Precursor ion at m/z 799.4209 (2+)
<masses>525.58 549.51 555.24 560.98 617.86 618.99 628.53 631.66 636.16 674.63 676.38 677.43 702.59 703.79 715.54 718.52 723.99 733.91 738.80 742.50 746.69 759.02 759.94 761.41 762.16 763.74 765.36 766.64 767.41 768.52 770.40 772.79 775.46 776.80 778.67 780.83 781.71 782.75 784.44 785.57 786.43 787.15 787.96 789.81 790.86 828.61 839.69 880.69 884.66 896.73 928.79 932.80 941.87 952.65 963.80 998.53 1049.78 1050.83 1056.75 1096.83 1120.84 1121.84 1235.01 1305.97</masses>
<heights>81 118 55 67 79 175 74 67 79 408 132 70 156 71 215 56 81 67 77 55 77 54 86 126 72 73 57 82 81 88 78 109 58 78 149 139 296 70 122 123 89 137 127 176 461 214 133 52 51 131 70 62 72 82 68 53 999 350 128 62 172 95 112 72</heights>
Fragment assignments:
y5	631.66
y6	702.59
y7	839.69
y8	952.65
y9	1049.78
y9^2+	525.58
y10	1120.84
y10^2+	560.98
y11	1235.01
y12^2+	674.63
b5	549.51
b8	896.73
b10	1096.83
b6-H2O	628.53
b7-NH3	742.50
prec-H2O^2+	790.86
y6 M+1	703.79
y9 M+1	1050.83
y10 M+1	1121.84
Rank 1: SYLNAPLHAEVVER
Estimated confidence: confident
Next best: nothing close
Modified residues: none
Chemical formula: C71H112N20O22
Precursor mass error: +0.8 ppm
Matched intensity: 45%
Neutral mass: 1596.827 Da
Residues the ladder does not order: S1-Y2, V11-R14

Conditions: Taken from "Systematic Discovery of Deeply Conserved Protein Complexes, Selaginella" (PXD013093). Sample: Selaginella moellendorffii. Experimental condition: run type: fraction series; material: green tissue; extract: native protein extract, size exclusion chromatography; fraction: SEC fraction 20. Protein digestion was performed with trypsin. The data come from Orbitrap Fusion Lumos. Low-resolution MS/MS; allow 0.5 m/z on fragment masses.